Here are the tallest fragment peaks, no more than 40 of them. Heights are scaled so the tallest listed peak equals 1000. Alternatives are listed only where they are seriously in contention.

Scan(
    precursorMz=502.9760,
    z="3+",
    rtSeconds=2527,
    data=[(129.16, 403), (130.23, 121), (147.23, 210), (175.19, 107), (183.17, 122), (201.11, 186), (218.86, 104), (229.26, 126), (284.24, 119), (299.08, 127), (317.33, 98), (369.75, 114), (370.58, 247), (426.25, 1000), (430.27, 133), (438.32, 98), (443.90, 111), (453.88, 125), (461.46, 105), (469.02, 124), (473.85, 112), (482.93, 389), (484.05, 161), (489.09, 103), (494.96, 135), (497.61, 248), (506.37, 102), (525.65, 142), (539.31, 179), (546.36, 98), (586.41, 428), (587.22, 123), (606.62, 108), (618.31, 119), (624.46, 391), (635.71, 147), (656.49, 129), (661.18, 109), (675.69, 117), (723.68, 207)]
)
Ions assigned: 129.16 y1-H2O, 147.23 y1, 317.33 y3, 426.25 b8++, 430.27 y4, 461.46 y8++, 473.85 b9-H2O++, 482.93 b9++, 539.31 b10++, 546.36 y10++, 586.41 b6, 587.22 b6 13C, 624.46 b12++, 656.49 y6
Proposed sequence: TRASLGHQLILGLK, probability 0.99
Mods: none
Monoisotopic mass: 1505.9042 Da
Mass error: +1.3 ppm
Matched intensity: 52%
Cleavages seen: 8 of 13
Neutral mass: 1505.906 Da

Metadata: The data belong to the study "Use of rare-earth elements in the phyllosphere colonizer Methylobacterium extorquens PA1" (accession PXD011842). The biological source of the sample is Methylorubrum extorquens PA1. Experimental condition: strain: PA1; material: bacterial cells; setting: in planta (Arabidopsis thaliana phyllosphere). For digestion, trypsin was used. For these measurements the instrument was Orbitrap Fusion and fragmentation was done by HCD. The fragment scans are low resolution (about ±0.5 m/z).